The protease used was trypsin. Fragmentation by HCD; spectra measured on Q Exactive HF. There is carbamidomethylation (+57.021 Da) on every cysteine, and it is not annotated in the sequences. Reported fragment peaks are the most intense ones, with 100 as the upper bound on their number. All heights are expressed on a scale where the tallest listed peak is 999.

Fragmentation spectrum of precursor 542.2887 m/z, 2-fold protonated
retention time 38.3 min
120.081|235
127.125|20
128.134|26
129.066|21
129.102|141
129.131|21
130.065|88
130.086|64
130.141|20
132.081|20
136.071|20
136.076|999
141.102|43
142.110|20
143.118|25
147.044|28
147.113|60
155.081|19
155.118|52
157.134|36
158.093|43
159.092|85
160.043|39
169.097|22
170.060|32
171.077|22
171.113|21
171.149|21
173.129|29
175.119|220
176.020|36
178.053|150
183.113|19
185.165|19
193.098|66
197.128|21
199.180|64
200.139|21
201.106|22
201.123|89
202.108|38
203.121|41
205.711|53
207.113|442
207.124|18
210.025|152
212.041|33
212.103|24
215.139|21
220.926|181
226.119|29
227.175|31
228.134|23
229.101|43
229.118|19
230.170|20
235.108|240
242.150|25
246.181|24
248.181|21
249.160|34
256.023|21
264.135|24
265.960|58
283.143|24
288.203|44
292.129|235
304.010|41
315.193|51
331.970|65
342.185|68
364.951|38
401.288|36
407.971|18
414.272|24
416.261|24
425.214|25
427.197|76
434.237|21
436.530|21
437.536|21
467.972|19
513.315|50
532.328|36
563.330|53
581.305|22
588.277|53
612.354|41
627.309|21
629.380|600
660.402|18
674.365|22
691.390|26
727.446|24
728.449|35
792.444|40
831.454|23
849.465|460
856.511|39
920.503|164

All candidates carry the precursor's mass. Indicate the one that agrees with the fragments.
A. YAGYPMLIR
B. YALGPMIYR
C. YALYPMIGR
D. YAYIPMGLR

A. Compare the matched b and y ions: 11 for A, 4 for B, 4 for C and 5 for D.

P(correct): 99%
Ions assigned: 136.08: imm. Y, 629.38: y5, 849.47: y7, 207.11: a2, 235.11: b2, 292.13: b3, 175.12: y1, 920.50: y8, 342.19: int. PML, 199.18: int. LI-CO, 315.19: y5²⁺, 288.20: y2, 229.10: int. PM, 158.09: y1-NH3, 612.35: y5-NH3, 792.44: y6, 401.29: y3, 532.33: y4, 227.18: int. LI, 264.14: a3, 201.11: int. PM-CO, 129.07: int. AG